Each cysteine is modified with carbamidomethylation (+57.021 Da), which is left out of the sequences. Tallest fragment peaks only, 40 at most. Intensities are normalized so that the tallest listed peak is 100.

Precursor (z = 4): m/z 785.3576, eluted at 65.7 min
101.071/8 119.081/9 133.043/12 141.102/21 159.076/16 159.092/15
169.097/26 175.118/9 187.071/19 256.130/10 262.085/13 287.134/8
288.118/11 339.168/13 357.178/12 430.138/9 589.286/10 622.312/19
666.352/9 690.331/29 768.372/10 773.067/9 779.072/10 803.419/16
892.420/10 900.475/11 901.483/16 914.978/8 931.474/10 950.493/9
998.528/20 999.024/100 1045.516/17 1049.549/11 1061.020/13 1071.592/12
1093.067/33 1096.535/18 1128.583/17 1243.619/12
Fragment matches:
| m/z | ion |
|---|---|
| 175.118 | y1 |
| 589.286 | y4 |
| 690.331 | y5 |
| 803.419 | y6 |
| 931.474 | y7 |
| 1045.516 | y8 |
| 1243.619 | y10 |
| 622.312 | y10++ |
| 1061.020 | y19++ |
| 1096.535 | y20++ |
| 187.071 | b2 |
| 288.118 | b3 |
| 430.138 | b4-H2O |
| 159.076 | a2 |
| 101.071 | Imm-Q |
| 133.043 | Imm-C(cam) |
| 159.092 | Imm-W |
Best candidate: DATCWNAQAAIDAHNAANPTNQLTYNHR (very likely)
Calculated mass: 3137.4122 Da
Error: -3.5 ppm
Cleavages seen: 11 of 27
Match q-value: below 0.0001
Observed mass: 3137.401 Da
Residues whose order the peaks leave open: D1-A2, C4-Q8, A10-N18, P19-T20, Y25-H27

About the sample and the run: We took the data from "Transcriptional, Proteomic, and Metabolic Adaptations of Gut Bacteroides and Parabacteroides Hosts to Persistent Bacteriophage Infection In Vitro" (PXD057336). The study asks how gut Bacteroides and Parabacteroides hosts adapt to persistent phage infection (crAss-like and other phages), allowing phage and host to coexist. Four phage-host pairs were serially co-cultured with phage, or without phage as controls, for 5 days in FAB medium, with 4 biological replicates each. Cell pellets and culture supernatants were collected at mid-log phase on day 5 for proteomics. Proteolysis: trypsin. Mass spectrometer: Orbitrap Exploris 480. Fragmentation method: HCD.